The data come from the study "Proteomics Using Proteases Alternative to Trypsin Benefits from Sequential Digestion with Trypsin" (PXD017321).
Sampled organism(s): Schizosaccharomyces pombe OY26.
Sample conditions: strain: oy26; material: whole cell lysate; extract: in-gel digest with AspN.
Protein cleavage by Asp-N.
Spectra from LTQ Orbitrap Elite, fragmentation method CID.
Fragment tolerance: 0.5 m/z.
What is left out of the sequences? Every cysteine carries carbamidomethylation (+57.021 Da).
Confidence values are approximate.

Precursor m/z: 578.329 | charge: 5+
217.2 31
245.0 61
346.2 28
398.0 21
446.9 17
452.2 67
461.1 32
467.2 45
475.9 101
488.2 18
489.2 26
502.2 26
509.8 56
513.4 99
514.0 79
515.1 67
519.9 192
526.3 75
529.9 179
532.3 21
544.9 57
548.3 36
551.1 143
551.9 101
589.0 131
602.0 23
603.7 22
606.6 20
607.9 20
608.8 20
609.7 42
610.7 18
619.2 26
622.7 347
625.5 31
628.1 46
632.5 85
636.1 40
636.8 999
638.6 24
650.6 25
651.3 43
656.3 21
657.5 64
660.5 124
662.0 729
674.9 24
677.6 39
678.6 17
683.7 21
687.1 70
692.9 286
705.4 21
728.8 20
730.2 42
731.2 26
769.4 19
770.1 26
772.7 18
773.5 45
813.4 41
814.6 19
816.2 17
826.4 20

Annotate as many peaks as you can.
y13^3 475.9
y14^3 +L 513.4
y15^3 +L 551.1
y16^3 +I 589.0
y17^3 +T 622.7
y18^3 +L 660.5
y19^3 +P 692.9
b2 +DE 245.0
b3 +T 346.2
b7 813.4

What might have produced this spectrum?
DETPEKLPLTILLAHKLNAAMSVARR (confidence 99%)

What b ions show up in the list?
b2, b3 and b7.